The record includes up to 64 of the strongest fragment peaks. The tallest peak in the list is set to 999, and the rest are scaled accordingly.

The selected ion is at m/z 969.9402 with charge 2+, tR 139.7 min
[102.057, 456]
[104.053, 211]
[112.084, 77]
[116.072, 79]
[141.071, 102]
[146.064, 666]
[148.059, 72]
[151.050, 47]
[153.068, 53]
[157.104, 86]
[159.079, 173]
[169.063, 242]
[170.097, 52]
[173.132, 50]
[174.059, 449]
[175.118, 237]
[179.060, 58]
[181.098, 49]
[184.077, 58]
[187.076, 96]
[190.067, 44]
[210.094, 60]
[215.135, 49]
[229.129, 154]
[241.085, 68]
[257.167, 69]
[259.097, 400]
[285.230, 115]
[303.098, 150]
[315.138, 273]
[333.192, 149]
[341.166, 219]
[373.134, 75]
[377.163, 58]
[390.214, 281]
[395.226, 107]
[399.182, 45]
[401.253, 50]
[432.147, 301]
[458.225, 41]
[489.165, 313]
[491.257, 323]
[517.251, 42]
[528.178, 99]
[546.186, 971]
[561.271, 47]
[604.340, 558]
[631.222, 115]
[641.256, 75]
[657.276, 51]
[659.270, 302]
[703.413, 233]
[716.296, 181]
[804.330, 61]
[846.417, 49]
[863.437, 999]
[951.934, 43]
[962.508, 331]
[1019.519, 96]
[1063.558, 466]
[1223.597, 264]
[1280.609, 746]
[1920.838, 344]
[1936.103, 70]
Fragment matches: 104.053 is immonium M, 146.064 is a1, 174.059 is b1, 175.118 is y1, 303.098 is b2, 333.192 is y3, 373.134 is int EEGG, 390.214 is y4, 432.147 is b3, 489.165 is b4, 491.257 is y5, 528.178 is b5-H2O, 546.186 is b5, 604.340 is y6, 641.256 is b6-H2O, 659.270 is b6, 703.413 is y7, 716.296 is b7, 846.417 is y8-NH3, 863.437 is y8, 962.508 is y9, 1063.558 is y10, 1223.597 is y11, 1280.609 is y12
Putative peptide: [Acetyl]-MEEGGLGC[Carbamidomethyl]TVC[Carbamidomethyl]VLTGASR
Confidence in the match: secure, 99%
Close rivals: none found
Modifications: acetylation on the N-terminus, carbamidomethylation on C8 and carbamidomethylation on C11
Molecular formula: C77H131N23O29S3
Cleavages seen: 16 of 17
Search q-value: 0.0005

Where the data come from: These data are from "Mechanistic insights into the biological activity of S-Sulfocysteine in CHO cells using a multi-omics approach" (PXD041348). The specimen is from Cricetulus griseus. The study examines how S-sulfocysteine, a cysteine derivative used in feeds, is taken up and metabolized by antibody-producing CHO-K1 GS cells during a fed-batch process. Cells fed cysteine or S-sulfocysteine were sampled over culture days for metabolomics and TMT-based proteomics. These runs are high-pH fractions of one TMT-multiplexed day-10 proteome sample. The sample: run type: fraction series; strain: CHO-K1 GS; material: cells; extract: tryptic peptides, high pH reversed-phase fraction; fraction: fraction 2. Cleaved with trypsin. Mass spectrometer: timsTOF Pro.